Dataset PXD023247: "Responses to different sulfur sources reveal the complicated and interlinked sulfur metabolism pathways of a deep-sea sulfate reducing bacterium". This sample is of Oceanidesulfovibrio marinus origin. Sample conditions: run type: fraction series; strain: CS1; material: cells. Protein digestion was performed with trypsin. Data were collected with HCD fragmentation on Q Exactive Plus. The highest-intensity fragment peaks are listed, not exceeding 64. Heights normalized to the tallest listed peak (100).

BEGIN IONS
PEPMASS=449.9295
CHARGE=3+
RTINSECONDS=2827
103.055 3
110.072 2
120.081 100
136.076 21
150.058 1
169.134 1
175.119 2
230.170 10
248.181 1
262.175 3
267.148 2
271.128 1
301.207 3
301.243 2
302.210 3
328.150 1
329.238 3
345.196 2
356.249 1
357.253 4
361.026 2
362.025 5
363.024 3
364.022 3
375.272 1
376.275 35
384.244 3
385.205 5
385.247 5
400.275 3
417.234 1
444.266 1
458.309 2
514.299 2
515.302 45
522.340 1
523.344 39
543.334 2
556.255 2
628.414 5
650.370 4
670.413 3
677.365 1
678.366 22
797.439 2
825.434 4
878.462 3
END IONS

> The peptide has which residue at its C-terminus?
Lysine (K)

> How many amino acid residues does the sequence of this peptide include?
Residue count: 7.

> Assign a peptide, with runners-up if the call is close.
#1 (+229.16)-VADYFFK(+229.16), 0.98

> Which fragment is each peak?
m/z 376.275: y1 +K(+229.16)
m/z 523.344: y2 +F
m/z 262.175: y2(2+)
m/z 670.413: y3 +F
m/z 329.238: b1 +(+229.16)-V
m/z 400.275: b2 +A
m/z 515.302: b3 +D
m/z 678.366: b4 +Y
m/z 825.434: b5 +F
m/z 301.243: a1
m/z 650.370: a4
m/z 797.439: a5
m/z 120.081: imm. F
m/z 136.076: imm. Y
m/z 230.170: tag ion